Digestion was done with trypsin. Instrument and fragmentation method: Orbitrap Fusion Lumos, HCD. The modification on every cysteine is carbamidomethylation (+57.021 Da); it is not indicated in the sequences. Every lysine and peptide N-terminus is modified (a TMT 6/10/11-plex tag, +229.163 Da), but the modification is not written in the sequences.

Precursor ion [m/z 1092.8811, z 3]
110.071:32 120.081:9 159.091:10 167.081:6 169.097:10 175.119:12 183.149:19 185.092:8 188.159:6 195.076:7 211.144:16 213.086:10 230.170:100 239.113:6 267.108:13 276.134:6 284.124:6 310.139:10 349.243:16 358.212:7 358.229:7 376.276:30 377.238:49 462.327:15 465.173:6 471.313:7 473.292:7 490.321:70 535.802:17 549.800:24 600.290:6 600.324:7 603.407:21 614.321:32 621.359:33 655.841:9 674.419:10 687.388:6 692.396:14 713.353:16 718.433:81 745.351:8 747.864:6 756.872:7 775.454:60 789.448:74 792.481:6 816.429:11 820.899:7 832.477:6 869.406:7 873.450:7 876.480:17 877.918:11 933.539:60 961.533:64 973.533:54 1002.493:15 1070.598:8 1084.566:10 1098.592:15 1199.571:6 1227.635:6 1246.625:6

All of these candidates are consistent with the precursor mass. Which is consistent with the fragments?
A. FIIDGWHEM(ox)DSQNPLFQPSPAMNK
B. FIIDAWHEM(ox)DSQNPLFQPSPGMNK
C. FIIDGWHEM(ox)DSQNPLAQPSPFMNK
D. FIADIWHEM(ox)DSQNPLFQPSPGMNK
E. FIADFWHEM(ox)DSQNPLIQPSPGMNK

A fits best. Tally of matched b and y ions: 17 for A, 6 for B, 13 for C, 4 for D and 4 for E.

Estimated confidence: 99%
Labelled peaks:
110.07	Imm-H
120.08	Imm-F
159.09	Imm-W
167.08	internal PS-H2O
169.10	internal PA
183.15	internal PL-CO
185.09	internal PS
211.14	internal PL
230.17	tag ion
239.11	internal HE-CO
267.11	internal HE
276.13	internal FQ
349.24	a1
358.21	internal PLF
376.28	y1
377.24	b1
462.33	a2
473.29	y2-NH3
490.32	b2
549.80	b7^2
603.41	b3
614.32	b8^2
621.36	y3
692.40	y4
718.43	b4
745.35	b10^2
775.45	b5
789.45	y5
876.48	y6
933.54	a6
961.53	b6
973.53	y7
1070.60	a7
1084.57	y8-NH3
1098.59	b7
1227.64	b8